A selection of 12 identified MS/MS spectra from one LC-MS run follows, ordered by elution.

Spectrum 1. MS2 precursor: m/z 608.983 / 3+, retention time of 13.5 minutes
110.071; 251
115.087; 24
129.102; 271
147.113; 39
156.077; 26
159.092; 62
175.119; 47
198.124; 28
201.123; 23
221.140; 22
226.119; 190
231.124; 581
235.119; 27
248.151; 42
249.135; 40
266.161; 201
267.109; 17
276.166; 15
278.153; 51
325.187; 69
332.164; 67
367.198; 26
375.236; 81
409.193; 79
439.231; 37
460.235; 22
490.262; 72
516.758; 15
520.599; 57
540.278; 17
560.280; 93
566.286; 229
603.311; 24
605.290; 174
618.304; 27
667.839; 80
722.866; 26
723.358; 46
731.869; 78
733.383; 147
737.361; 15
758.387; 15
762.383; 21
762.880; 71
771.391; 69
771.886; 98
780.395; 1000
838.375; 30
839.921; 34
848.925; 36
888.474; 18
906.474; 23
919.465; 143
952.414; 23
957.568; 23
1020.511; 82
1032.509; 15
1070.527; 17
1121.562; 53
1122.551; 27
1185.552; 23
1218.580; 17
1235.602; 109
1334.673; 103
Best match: KHPQVNTTWKDDVTR
Conf.: 0.99
Close rivals: none
Calculated mass: 1823.9278 Da
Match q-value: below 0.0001
Species: Cellulophaga lytica
Residues the ladder does not order: none
Matched peaks: 175.119 (y1), 276.166 (y2), 375.236 (y3), 490.262 (y4), 605.290 (y5), 733.383 (y6), 367.198 (y6++), 919.465 (y7), 460.235 (y7++), 1020.511 (y8), 1121.562 (y9), 1235.602 (y10), 618.304 (y10++), 1334.673 (y11), 667.839 (y11++), 731.869 (y12++), 780.395 (y13++), 520.599 (y13+++), 848.925 (y14++), 566.286 (y14+++), 266.161 (b2), 906.474 (b8), 1218.580 (y10-NH3), 722.866 (y12-H2O++), 723.358 (y12-NH3++), 771.391 (y13-H2O++), 771.886 (y13-NH3++), 839.921 (y14-H2O++), 248.151 (b2-H2O), 249.135 (b2-NH3), 888.474 (b8-H2O), 603.311 (p-NH3+++), 198.124 (int(PQ-CO)), 201.123 (int(VT)), 226.119 (int(PQ)), 235.119 (int(HP)), 325.187 (int(PQV)), 439.231 (int(PQVN)), 540.278 (int(PQVNT)), 110.071 (imm H), 159.092 (imm W)

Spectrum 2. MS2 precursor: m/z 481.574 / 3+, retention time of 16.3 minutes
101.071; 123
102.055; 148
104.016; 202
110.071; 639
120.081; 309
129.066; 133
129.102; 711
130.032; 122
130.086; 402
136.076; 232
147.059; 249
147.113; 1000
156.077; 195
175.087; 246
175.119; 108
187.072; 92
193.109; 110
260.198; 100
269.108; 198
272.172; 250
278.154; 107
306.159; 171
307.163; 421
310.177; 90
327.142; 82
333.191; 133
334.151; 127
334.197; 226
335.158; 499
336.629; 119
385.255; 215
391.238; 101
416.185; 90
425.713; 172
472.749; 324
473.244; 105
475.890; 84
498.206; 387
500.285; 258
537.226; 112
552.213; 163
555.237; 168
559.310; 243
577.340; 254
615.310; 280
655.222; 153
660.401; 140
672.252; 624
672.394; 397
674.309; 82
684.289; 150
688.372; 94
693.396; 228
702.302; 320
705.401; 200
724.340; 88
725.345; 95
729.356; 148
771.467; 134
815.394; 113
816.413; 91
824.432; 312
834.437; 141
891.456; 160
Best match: TSKIELVC[+71.0371]GNGNH
Conf.: 0.90
Close rivals: none
Species: Cellulophaga lytica
Matched peaks: 156.077 (y1), 327.142 (y3), 498.206 (y5), 672.252 (y6), 336.629 (y6++), 559.310 (b5), 672.394 (b6), 771.467 (b7), 655.222 (y6-NH3), 102.055 (imm E), 110.071 (imm H)

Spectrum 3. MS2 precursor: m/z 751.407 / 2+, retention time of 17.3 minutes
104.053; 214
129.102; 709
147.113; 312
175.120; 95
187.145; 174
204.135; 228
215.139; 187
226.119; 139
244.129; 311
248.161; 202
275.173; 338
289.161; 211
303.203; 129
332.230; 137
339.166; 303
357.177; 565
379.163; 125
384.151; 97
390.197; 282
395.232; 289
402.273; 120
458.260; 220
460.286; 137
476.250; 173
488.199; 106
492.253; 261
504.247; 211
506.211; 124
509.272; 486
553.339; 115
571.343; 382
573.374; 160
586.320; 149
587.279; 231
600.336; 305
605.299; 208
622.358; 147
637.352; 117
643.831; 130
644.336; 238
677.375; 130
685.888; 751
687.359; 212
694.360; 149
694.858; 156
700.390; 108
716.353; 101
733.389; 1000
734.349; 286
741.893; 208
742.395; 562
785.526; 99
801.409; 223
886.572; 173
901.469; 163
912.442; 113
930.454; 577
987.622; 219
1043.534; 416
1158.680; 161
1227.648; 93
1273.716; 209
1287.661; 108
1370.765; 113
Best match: MPDGNTTVIIQGKK
Conf.: 0.99
Close rivals: none
Calculated mass: 1500.7970 Da
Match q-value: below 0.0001
Species: Cellulophaga lytica
Residues the ladder does not order: G4-N5, V8-I9, G12-K13
Matched peaks: 147.113 (y1), 332.230 (y3), 460.286 (y4), 573.374 (y5), 785.526 (y7), 886.572 (y8), 987.622 (y9), 1158.680 (y11), 1273.716 (y12), 1370.765 (y13), 685.888 (y13++), 129.102 (y1-H2O), 677.375 (y13-NH3++), 742.395 (p-H2O++), 384.151 (int(PDGN)), 104.053 (imm M)

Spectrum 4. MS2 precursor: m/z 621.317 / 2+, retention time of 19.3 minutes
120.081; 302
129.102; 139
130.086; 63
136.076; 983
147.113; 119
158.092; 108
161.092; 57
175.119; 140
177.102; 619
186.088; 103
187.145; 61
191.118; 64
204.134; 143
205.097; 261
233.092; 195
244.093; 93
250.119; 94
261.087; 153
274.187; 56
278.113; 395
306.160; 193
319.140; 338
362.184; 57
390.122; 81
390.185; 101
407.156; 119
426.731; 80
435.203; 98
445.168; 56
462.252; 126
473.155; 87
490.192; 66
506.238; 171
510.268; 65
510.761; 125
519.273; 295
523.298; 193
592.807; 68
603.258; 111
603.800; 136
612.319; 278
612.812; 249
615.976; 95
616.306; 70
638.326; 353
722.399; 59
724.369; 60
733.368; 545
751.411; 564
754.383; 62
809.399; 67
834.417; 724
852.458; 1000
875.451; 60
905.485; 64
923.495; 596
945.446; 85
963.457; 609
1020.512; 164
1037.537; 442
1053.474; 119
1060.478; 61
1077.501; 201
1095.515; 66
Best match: GFNATIDRYGK
Conf.: 0.99
Close rivals: none
Calculated mass: 1240.6200 Da
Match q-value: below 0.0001
Species: Cellulophaga lytica
Residues the ladder does not order: R8-Y9
Matched peaks: 147.113 (y1), 204.134 (y2), 523.298 (y4), 638.326 (y5), 751.411 (y6), 852.458 (y7), 426.731 (y7++), 923.495 (y8), 462.252 (y8++), 1037.537 (y9), 519.273 (y9++), 592.807 (y10++), 205.097 (b2), 319.140 (b3), 1095.515 (b10), 129.102 (y1-H2O), 130.086 (y1-NH3), 905.485 (y8-H2O), 1020.512 (y9-NH3), 510.268 (y9-H2O++), 510.761 (y9-NH3++), 177.102 (a2), 158.092 (int(NA-CO)), 186.088 (int(NA)), 120.081 (imm F), 136.076 (imm Y)
Likely interfering peptide: YNETINAEMR, 2+, precursor 620.79. Ions: 175.119 (y1), 278.113 (b2), 306.160 (y2), 407.156 (b3), 435.203 (y3), 506.238 (y4), 733.368 (y6), 834.417 (y7), 963.457 (y8), 1077.501 (y9)

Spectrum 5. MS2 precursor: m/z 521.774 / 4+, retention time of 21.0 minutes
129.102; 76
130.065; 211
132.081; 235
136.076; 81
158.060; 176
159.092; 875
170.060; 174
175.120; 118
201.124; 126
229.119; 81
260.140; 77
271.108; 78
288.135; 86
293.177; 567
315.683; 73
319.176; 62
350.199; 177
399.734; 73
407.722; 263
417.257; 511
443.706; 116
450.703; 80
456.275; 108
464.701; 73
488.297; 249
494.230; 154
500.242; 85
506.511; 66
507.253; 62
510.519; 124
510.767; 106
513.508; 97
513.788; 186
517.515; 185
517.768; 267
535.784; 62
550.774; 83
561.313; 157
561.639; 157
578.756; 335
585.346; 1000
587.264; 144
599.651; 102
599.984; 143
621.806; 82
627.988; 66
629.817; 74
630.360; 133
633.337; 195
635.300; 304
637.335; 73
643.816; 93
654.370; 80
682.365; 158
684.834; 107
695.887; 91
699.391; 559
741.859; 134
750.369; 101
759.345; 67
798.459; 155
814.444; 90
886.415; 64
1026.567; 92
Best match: WTDYKNHIDLVNPANKR
Conf.: 0.99
Close rivals: none
Calculated mass: 2083.0599 Da
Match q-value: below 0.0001
Species: Cellulophaga lytica
Residues the ladder does not order: Y4-K5, N6-I8, N15-K16
Matched peaks: 175.120 (y1), 417.257 (y3), 488.297 (y4), 585.346 (y5), 293.177 (y5++), 699.391 (y6), 350.199 (y6++), 798.459 (y7), 399.734 (y7++), 456.275 (y8++), 1026.567 (y9), 513.788 (y9++), 695.887 (y12++), 561.313 (y14+++), 599.651 (y15+++), 633.337 (y16+++), 288.135 (b2), 587.264 (b9++), 643.816 (b10++), 750.369 (b12++), 637.335 (b16+++), 682.365 (y6-NH3), 464.701 (b7-NH3++), 578.756 (b9-NH3++), 635.300 (b10-NH3++), 684.834 (b11-NH3++), 741.859 (b12-NH3++), 260.140 (a2), 517.515 (p-NH3++++), 201.124 (int(ID-CO)), 229.119 (int(ID)), 136.076 (imm Y), 159.092 (imm W), 517.768 (p-NH3++++ 13C), 599.984 (y15+++ 13C)

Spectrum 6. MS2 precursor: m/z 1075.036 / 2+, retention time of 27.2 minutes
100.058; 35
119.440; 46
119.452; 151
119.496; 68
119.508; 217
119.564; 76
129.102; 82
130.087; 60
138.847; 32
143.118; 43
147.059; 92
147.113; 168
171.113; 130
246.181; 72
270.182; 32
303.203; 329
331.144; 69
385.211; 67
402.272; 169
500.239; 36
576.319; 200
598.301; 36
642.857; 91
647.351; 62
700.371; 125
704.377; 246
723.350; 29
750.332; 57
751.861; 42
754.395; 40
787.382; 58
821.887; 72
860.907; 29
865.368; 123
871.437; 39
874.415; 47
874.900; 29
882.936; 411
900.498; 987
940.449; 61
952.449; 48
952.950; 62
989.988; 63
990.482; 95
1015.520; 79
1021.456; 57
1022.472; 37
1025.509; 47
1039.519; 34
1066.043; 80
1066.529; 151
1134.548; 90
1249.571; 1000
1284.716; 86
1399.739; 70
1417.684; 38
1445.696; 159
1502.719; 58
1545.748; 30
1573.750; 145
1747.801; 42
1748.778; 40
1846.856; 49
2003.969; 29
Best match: VAVDSYDDRIDPVGAC[+71.0371]VGVK
Conf.: 0.90
Close rivals: none
Species: Cellulophaga lytica
Matched peaks: 147.113 (y1), 246.181 (y2), 303.203 (y3), 402.272 (y4), 576.319 (y5), 647.351 (y6), 704.377 (y7), 900.498 (y9), 1015.520 (y10), 1284.716 (y12), 642.857 (y12++), 1399.739 (y13), 700.371 (y13++), 882.936 (y16++), 940.449 (y17++), 989.988 (y18++), 1025.509 (y19++), 171.113 (b2), 270.182 (b3), 385.211 (b4), 750.332 (b7), 1021.456 (b9), 1134.548 (b10), 1249.571 (b11), 1445.696 (b13), 723.350 (b13++), 1502.719 (b14), 751.861 (b14++), 1573.750 (b15), 787.382 (b15++), 1747.801 (b16), 1846.856 (b17), 952.449 (b18++), 129.102 (y1-H2O), 130.087 (y1-NH3), 143.118 (a2), 1545.748 (a15), 1066.529 (p-NH3++), 331.144 (int(C[+71.0371]VG)), 598.301 (int(PVGAC[+71.0371]V)), 952.950 (b18++ 13C), 990.482 (y18++ 13C)

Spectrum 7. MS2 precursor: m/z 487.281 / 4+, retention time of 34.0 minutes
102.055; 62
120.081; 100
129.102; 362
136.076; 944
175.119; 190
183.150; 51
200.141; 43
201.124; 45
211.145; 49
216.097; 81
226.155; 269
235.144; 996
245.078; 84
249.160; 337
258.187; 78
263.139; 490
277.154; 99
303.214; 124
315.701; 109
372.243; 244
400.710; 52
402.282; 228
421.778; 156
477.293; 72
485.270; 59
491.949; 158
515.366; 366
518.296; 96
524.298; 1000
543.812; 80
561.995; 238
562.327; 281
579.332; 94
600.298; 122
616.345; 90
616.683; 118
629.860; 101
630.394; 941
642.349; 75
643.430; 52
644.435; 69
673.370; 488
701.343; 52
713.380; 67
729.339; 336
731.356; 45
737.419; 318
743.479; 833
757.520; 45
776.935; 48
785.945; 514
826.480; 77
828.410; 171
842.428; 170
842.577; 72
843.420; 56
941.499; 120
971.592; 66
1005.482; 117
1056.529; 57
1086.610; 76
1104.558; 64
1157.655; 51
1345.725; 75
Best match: VYLPKSTADEVLDLVKR
Conf.: 0.99
Close rivals: none
Calculated mass: 1945.0884 Da
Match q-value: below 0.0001
Species: Cellulophaga lytica
Residues the ladder does not order: none
Matched peaks: 175.119 (y1), 303.214 (y2), 402.282 (y3), 515.366 (y4), 258.187 (y4++), 630.394 (y5), 315.701 (y5++), 743.479 (y6), 372.243 (y6++), 421.778 (y7++), 971.592 (y8), 1086.610 (y9), 543.812 (y9++), 1157.655 (y10), 579.332 (y10++), 629.860 (y11++), 1345.725 (y12), 673.370 (y12++), 737.419 (y13++), 491.949 (y13+++), 785.945 (y14++), 524.298 (y14+++), 561.995 (y15+++), 616.345 (y16+++), 263.139 (b2), 1104.558 (b10), 477.293 (y8-H2O++), 776.935 (y14-H2O++), 235.144 (a2), 183.150 (int(LP-CO)), 211.145 (int(LP)), 226.155 (int(PK)), 245.078 (int(DE)), 249.160 (int(YL-CO)), 277.154 (int(YL)), 485.270 (int(PKSTA)), 600.298 (int(PKSTAD)), 102.055 (imm E), 136.076 (imm Y), 562.327 (y15+++ 13C), 616.683 (y16+++ 13C)

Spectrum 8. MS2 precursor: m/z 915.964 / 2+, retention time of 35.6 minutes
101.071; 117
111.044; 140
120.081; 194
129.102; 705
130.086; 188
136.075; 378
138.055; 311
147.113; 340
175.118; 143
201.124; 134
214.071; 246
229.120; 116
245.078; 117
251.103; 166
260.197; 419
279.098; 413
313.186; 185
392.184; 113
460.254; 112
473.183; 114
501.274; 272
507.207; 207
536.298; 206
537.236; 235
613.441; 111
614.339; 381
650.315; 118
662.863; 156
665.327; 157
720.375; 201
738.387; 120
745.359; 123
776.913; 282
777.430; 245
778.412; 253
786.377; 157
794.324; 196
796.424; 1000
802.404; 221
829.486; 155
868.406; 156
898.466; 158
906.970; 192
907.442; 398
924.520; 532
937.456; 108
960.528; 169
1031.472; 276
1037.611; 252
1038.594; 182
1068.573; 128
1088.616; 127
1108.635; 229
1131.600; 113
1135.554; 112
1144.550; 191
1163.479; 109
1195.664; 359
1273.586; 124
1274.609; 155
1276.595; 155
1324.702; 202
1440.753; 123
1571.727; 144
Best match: YDLDESAIKPYFEIK
Conf.: 0.99
Close rivals: none
Calculated mass: 1829.9087 Da
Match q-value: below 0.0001
Species: Cellulophaga lytica
Residues the ladder does not order: Y1-D2, P10-Y11, F12-E13
Matched peaks: 147.113 (y1), 260.197 (y2), 536.298 (y4), 796.424 (y6), 924.520 (y7), 1037.611 (y8), 1108.635 (y9), 1195.664 (y10), 1324.702 (y11), 662.863 (y11++), 720.375 (y12++), 776.913 (y13++), 279.098 (b2), 392.184 (b3), 507.207 (b4), 794.324 (b7), 1571.727 (b13), 786.377 (b13++), 129.102 (y1-H2O), 130.086 (y1-NH3), 778.412 (y6-H2O), 251.103 (a2), 906.970 (p-H2O++), 907.442 (p-NH3++), 201.124 (int(DL-CO)), 229.120 (int(DL)), 245.078 (int(DE)), 537.236 (int(PYFE)), 650.315 (int(PYFEI)), 120.081 (imm F), 136.075 (imm Y)
Likely interfering peptide: IAQFISKTNAGIEVEIYNDYTVEK, 3+, precursor 915.81. Ions: 313.186 (b3), 460.254 (b4), 868.406 (y7), 1031.472 (y8), 1144.550 (y9)

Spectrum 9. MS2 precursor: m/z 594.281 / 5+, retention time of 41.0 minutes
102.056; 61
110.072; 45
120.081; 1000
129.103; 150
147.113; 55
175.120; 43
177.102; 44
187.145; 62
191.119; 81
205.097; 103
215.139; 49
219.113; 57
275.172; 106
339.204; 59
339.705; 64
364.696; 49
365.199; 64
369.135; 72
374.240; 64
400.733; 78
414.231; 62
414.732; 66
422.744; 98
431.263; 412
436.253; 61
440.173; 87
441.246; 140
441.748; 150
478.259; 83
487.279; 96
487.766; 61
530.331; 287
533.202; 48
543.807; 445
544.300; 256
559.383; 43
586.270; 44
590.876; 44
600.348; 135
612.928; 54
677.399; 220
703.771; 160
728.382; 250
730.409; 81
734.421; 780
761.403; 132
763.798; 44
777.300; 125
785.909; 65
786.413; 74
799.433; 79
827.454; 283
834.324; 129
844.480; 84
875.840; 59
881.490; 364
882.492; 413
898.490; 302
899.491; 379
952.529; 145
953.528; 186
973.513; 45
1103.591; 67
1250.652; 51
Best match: C[+71.0371]GHAPMMEHPDEFNTILENWLQKR
Conf.: 0.90
Close rivals: none
Species: Cellulophaga lytica
Matched peaks: 175.120 (y1), 844.480 (y6), 422.744 (y6++), 973.513 (y7), 543.807 (y8++), 600.348 (y9++), 369.135 (b3), 440.173 (b4), 533.202 (b9++), 703.771 (b12++), 777.300 (b13++), 834.324 (b14++), 827.454 (y6-NH3), 414.231 (y6-NH3++), 478.259 (y7-H2O++), 875.840 (b15-H2O++), 590.876 (p-NH3^5), 102.056 (imm E), 110.072 (imm H), 120.081 (imm F), 414.732 (y6-NH3++ 13C)
Likely interfering peptide: LKDLEEVAFGFVGVQK, 3+, precursor 593.66. Ions: 147.113 (y1), 275.172 (y2), 374.240 (y3), 431.263 (y4), 530.331 (y5), 677.399 (y6), 728.382 (b6), 734.421 (y7), 881.490 (y8), 898.490 (b8), 952.529 (y9)

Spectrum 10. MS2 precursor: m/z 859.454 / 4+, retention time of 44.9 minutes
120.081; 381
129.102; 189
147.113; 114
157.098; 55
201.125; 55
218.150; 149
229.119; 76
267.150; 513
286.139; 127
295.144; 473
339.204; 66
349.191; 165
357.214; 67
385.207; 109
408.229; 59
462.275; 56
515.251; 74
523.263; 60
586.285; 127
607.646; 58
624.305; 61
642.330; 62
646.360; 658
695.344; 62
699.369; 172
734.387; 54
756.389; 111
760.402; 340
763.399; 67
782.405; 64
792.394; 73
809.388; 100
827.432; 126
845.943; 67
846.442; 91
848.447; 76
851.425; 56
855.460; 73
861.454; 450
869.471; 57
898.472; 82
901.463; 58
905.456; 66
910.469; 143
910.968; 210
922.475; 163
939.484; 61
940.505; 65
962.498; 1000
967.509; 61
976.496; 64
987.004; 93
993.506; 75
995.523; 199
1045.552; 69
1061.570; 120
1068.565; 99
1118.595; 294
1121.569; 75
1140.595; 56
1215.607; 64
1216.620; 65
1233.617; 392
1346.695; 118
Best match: FFIDTANLAQIKEAQELGVLDGVTTNPSLMAK
Conf.: 0.99
Close rivals: none
Calculated mass: 3433.7803 Da
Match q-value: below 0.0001
Species: Cellulophaga lytica
Residues the ladder does not order: K12-Q15, L17-G18, P27-S28
Matched peaks: 147.113 (y1), 218.150 (y2), 349.191 (y3), 462.275 (y4), 646.360 (y6), 760.402 (y7), 861.454 (y8), 962.498 (y9), 1061.570 (y10), 1118.595 (y11), 1233.617 (y12), 1346.695 (y13), 734.387 (y21+++), 295.144 (b2), 408.229 (b3), 523.263 (b4), 624.305 (b5), 695.344 (b6), 809.388 (b7), 922.475 (b8), 993.506 (b9), 1121.569 (b10), 845.943 (b15++), 910.469 (b16++), 995.523 (b18++), 129.102 (y1-H2O), 201.125 (y2-NH3), 1215.607 (y12-H2O), 905.456 (b8-NH3), 1216.620 (b11-H2O), 901.463 (b16-H2O++), 987.004 (b18-NH3++), 267.150 (a2), 157.098 (int(GV)), 229.119 (int(ID)), 286.139 (int(LDG)), 385.207 (int(GVLD)), 120.081 (imm F), 846.442 (b15++ 13C), 910.968 (b16++ 13C)

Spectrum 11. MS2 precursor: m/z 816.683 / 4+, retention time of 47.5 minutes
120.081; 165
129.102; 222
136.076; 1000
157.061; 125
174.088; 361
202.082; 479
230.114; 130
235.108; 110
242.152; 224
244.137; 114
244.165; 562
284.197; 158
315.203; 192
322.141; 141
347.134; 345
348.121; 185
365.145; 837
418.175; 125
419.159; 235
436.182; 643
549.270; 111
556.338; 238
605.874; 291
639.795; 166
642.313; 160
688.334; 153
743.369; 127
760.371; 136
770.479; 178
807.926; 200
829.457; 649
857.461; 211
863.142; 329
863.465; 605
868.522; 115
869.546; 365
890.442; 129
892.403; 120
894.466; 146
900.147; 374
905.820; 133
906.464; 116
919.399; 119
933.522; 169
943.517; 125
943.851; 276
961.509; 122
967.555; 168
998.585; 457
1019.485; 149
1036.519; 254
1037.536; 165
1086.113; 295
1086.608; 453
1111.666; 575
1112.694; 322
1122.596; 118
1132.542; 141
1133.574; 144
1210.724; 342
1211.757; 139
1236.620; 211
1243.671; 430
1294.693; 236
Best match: NSYALQTPMSPHAAAEIDGVVIEVDKIVAPK
Conf.: 0.99
Close rivals: none
Calculated mass: 3262.6908 Da
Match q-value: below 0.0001
Species: Cellulophaga lytica
Residues the ladder does not order: N1-S2, P8-S10, P11-A13, A14-V20, D25-V28, P30-K31
Matched peaks: 244.165 (y2), 315.203 (y3), 770.479 (y7), 869.546 (y8), 998.585 (y9), 1111.666 (y10), 556.338 (y10++), 1210.724 (y11), 605.874 (y11++), 933.522 (y18++), 1086.113 (y21++), 1243.671 (y24++), 829.457 (y24+++), 863.142 (y25+++), 905.820 (y26+++), 943.517 (y27+++), 202.082 (b2), 365.145 (b3), 436.182 (b4), 549.270 (b5), 1133.574 (b22++), 129.102 (y1-H2O), 347.134 (b3-H2O), 348.121 (b3-NH3), 418.175 (b4-H2O), 419.159 (b4-NH3), 760.371 (b7-H2O), 174.088 (a2), 230.114 (int(QT)), 235.108 (int(YA)), 242.152 (int(LQ)), 284.197 (int(IVA)), 322.141 (int(SYA)), 136.076 (imm Y), 943.851 (y27+++ 13C), 1086.608 (y21++ 13C)

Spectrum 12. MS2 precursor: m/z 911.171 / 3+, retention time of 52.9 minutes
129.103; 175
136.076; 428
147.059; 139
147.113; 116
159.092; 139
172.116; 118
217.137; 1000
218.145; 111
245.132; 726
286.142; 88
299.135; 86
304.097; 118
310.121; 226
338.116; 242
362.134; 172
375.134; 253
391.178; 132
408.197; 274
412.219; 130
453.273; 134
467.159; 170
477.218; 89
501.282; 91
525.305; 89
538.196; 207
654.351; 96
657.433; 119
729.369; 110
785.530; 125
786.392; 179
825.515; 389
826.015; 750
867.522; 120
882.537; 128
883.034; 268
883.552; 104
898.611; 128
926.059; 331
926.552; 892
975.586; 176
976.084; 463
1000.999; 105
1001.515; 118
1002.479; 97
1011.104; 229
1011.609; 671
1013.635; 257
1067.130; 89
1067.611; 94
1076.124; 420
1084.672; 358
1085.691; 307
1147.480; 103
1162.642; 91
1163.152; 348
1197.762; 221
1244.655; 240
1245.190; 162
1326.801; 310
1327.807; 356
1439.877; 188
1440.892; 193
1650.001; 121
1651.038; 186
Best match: MIYC[+71.0371]EAVSNPLLEIADIKALAALAK
Conf.: 0.90
Close rivals: none
Species: Cellulophaga lytica
Matched peaks: 147.113 (y1), 657.433 (y7), 785.530 (y8), 898.611 (y9), 1013.635 (y10), 1084.672 (y11), 1197.762 (y12), 1326.801 (y13), 1439.877 (y14), 825.515 (y16++), 882.537 (y17++), 926.059 (y18++), 975.586 (y19++), 1011.104 (y20++), 1162.642 (y22++), 245.132 (b2), 408.197 (b3), 129.103 (y1-H2O), 217.137 (a2), 299.135 (int(SNP)), 375.134 (int(C[+71.0371]EA)), 412.219 (int(SNPL)), 453.273 (int(PLLE)), 467.159 (int(YC[+71.0371]E)), 538.196 (int(YC[+71.0371]EA)), 136.076 (imm Y), 826.015 (y16++ 13C), 883.034 (y17++ 13C), 1327.807 (y13 13C), 1440.892 (y14 13C)

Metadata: Organisms in this study: Cellulophaga lytica and Pseudosulfitobacter pseudonitzschiae. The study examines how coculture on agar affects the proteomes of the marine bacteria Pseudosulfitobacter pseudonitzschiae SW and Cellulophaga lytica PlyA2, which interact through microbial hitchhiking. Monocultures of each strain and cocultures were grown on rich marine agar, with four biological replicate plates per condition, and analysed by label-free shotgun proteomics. Protease used: trypsin. Peptides were fragmented with HCD and the spectra were recorded on Orbitrap Exploris 480.